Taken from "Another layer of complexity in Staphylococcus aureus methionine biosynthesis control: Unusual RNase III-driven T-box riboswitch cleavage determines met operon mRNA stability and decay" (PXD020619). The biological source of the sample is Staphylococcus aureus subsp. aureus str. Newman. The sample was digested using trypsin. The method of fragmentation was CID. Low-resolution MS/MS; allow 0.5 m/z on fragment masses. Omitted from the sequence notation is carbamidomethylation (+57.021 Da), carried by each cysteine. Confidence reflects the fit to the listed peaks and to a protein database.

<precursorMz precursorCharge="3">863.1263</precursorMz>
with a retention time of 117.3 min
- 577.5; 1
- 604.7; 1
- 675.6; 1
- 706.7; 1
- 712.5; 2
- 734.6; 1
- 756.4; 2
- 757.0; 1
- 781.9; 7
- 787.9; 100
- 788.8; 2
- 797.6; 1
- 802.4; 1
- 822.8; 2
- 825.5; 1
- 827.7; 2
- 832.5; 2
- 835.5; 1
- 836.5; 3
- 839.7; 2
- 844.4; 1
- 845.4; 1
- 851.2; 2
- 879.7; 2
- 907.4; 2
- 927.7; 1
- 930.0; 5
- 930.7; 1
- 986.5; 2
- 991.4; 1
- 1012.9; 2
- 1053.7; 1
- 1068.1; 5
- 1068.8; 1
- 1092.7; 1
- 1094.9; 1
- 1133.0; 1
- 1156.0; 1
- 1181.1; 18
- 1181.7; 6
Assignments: b14++ or y21+++ (787.9), y21++ (1181.1), y19++ (1068.1), y17++ (930.0), y14-H2O++ (756.4), y15++ (822.8)
Peptide candidates:
1. LIPEYITIDIAHGHSDSVINMIK[+8.0142], 99%
Precursor mass error: -1.4 ppm
Intensity explained: 69%
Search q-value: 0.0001